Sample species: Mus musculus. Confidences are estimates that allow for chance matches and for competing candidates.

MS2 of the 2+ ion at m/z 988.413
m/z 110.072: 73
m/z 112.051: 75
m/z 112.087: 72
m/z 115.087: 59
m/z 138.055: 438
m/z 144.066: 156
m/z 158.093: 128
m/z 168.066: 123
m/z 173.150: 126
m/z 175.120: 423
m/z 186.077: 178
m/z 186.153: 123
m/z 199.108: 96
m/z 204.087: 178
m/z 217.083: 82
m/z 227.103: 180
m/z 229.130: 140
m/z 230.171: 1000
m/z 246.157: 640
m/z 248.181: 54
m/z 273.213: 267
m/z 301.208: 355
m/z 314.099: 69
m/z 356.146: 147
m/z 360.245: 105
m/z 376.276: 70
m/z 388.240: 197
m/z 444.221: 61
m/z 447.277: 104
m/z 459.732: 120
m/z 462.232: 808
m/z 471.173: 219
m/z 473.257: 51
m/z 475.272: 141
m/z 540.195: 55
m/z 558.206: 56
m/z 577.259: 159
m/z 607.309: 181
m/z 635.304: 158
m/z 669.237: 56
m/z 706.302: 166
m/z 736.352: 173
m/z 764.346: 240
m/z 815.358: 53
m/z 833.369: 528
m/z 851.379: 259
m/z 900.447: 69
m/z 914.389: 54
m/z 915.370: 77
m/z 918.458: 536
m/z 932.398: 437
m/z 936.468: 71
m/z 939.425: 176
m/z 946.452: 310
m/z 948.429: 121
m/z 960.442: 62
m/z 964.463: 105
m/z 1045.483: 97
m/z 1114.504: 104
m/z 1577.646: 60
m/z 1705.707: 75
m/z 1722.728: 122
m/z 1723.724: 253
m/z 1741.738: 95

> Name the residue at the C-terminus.
Arginine (R).

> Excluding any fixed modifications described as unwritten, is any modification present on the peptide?
Yes, as follows: a TMT 6/10/11-plex tag on the N-terminus, carbamidomethylation on C4 and phosphorylation on S6.

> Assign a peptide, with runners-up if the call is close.
[TMT6plex]-ASSC[Carbamidomethyl]ES[Phospho]IPEEDSEAR [confident, 99%]

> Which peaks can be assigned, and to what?
230.17 = tag ion, 462.23 = y4, 246.16 = y2, 833.37 = b6-98, 932.40 = y8, 175.12 = y1, 301.21 = b1, 946.45 = b7-98, 273.21 = a1, 764.35 = b5, 471.17 = internal PEED, 388.24 = b2, 607.31 = a4, 227.10 = internal PE, 939.43 = prec-98^2, 736.35 = a5, 706.30 = y6, 577.26 = y5, 635.30 = b4, 356.15 = internal PEE, 475.27 = b3, 229.13 = y2-17, 158.09 = y1-17, 360.25 = a2, 1114.50 = y10-98, 447.28 = a3, 1045.48 = y9, 199.11 = internal PE-28, 217.08 = internal SE, 915.37 = y8-17, 112.09 = imm(R-17), 444.22 = y4-18, 1577.65 = y14-98, 558.21 = internal PEEDS, 914.39 = y8-18

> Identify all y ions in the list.
y1, y2, y4, y5, y6, y8 and y9.

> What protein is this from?
A-kinase anchor protein SPHKAP (Sphkap, Q6NSW3), residues 1065 to 1079.

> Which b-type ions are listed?
b1, b2, b3, b4 and b5.